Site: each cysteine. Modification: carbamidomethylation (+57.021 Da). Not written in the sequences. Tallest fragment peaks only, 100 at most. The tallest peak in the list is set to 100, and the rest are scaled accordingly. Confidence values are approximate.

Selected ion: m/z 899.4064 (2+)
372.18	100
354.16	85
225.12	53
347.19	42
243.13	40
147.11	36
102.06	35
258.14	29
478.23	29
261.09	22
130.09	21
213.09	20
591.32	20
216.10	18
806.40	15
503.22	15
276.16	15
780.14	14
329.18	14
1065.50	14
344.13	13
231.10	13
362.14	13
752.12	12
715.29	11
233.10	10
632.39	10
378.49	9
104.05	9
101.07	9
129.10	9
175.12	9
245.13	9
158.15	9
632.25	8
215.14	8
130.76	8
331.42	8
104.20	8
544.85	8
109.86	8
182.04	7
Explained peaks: 147.11 is y1 +K; 276.16 is y2 +E; 347.19 is y3 +A; 478.23 is y4 +M; 591.32 is y5 +L; 806.40 is y7 +SQ; 1065.50 is y9 +MQ; 243.13 is b2 +[+27.9949]-LT; 372.18 is b3 +E; 503.22 is b4 +M; 632.25 is b5 +E; 129.10 is y1-H2O; 130.09 is y1-NH3; 258.14 is y2-H2O; 329.18 is y3-H2O; 225.12 is b2-H2O; 354.16 is b3-H2O; 715.29 is b6-H2O; 215.14 is a2; 213.09 is internal TE-H2O; 216.10 is internal QS; 231.10 is internal TE; 233.10 is internal TM; 245.13 is internal LM; 261.09 is internal EM; 344.13 is internal TEM-H2O; 362.14 is internal TEM; 101.07 is imm. Q; 102.06 is imm. E; 104.05 is imm. M
Potential peptides: {"[+27.9949]-LTEMETMQSQLMAEK": "90%"}
Precursor mass error: -0.7 ppm | Backbone bonds with an ion: 11 of 14

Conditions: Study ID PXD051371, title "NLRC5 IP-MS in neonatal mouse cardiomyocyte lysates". The sample material stems from Mus musculus. Proteolytic enzyme: trypsin. Instrument: Q Exactive HF, HCD.